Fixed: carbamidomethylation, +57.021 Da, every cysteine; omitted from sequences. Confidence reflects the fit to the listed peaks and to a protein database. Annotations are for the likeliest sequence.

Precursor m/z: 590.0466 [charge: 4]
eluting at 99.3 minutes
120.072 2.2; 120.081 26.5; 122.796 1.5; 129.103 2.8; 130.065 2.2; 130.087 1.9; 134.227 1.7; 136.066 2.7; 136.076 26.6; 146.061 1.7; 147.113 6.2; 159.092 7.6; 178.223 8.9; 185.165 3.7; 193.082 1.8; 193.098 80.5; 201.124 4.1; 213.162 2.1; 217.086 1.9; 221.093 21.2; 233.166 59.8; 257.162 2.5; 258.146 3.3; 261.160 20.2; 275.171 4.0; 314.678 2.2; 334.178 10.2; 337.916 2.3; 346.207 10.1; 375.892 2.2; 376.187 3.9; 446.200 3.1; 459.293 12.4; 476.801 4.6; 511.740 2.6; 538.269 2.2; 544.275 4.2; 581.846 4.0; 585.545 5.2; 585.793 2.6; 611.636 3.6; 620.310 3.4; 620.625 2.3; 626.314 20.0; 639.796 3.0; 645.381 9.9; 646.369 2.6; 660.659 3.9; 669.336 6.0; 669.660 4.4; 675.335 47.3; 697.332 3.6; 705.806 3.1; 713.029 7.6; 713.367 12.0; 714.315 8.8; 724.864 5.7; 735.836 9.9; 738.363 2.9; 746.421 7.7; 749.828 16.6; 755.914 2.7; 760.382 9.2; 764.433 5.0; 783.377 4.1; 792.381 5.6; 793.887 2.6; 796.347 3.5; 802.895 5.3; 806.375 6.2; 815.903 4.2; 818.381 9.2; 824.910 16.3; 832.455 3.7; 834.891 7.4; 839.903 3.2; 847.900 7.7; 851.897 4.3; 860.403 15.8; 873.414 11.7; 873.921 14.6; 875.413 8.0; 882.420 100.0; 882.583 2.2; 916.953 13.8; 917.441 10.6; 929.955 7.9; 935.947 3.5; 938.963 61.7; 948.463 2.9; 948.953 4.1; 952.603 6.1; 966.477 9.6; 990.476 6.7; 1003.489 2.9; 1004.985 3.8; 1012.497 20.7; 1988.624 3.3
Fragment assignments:
  147.113 y1 +K
  275.171 y2 +Q
  346.207 y3 +A
  459.293 y4 +L
  645.381 y5 +W
  746.421 y6 +T
  724.864 y12++
  760.382 y13++ +A
  824.910 y14++ +E
  882.420 y15++ +D
  938.963 y16++ +I
  626.314 y16+++
  1012.497 y17++ +F
  675.335 y17+++
  713.029 y18+++ +I
  221.093 b2 +GY
  334.178 b3 +I
  714.315 b12++
  749.828 b13++ +A
  806.375 b14++ +L
  129.103 y1-H2O
  130.087 y1-NH3
  257.162 y2-H2O
  258.146 y2-NH3
  314.678 y5-NH3++
  815.903 y14-H2O++
  873.414 y15-H2O++
  873.921 y15-NH3++
  929.955 y16-H2O++
  1003.489 y17-H2O++
  847.900 b15-H2O++
  193.098 a2
  585.545 precursor-H2O++++
  585.793 precursor-NH3++++
  233.166 IF-CO internal
  261.160 IF internal
  376.187 FID internal
  120.081 imm. F
  136.076 imm. Y
  159.092 imm. W
  713.367 y18+++ iso1
Match: GYIFIDEAHITEALTWLAQK + a potassium ion in place of a proton (+37.956 Da) (site open)
Conf.: 90%
Lower-ranked matches: -
Protein match: Alpha-2-macroglobulin (A2M, Q7SIH1)
Position in protein: 1091-1110
Protein's organism: Bos taurus
Measured neutral mass: 2356.157 Da

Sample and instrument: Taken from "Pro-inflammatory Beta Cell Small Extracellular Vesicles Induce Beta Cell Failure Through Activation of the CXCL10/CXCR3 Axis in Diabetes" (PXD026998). The sample originates from Mus musculus. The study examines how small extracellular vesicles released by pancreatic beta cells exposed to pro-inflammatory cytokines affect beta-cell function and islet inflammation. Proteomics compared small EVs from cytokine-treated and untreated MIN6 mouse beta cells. Sample details: strain: MIN6; material: small extracellular vesicles from beta cells; treatment: pro-inflammatory cytokines. Cleaved with trypsin. Instrument and fragmentation method: Orbitrap Fusion Lumos, HCD.